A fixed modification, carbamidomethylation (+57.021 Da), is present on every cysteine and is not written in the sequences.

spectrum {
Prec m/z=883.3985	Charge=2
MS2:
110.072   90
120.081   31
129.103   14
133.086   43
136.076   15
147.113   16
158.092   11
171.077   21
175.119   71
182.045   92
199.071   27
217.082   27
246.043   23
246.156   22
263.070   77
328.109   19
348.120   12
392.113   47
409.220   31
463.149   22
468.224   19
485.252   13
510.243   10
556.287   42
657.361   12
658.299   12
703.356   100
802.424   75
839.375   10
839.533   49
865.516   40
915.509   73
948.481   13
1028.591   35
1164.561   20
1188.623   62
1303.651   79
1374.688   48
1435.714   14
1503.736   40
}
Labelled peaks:
175.119  y1 +R
246.156  y2 +A
409.220  y3 +Y
556.287  y4 +F
703.356  y5 +F
802.424  y6 +V
915.509  y7 +L
1028.591  y8 +L
1188.623  y9 +C
1303.651  y10 +D
1374.688  y11 +A
1503.736  y12 +E
263.070  b2 +DM[+15.9949]
392.113  b3 +E
463.149  b4 +A
158.092  y1-NH3
199.071  b2-CH4SO
348.120  int. M[+15.9949]EA
120.081  F immonium
136.076  Y immonium
Leading candidate: DM[+15.9949]EADCLLVFFYAR
Confidence: 50%
Next best: DM[+15.9949]EADCILVFFYAR (confidence 50%)
Neutral mass: 1764.782 Da

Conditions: Organisms in this study: Spodoptera frugiperda and Trichoplusia ni. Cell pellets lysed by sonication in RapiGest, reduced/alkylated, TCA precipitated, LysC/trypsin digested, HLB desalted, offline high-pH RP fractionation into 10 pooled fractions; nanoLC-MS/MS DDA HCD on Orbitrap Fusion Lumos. The sample: strain: Sf21; material: cells; extract: tryptic peptides, high pH reversed-phase prefractionated; method: MaxQuant Andromeda peak list, HCD FTMS. Digestion: trypsin. Peaks come from MaxQuant's processed lists, in which most multiply charged fragments are given as 1+.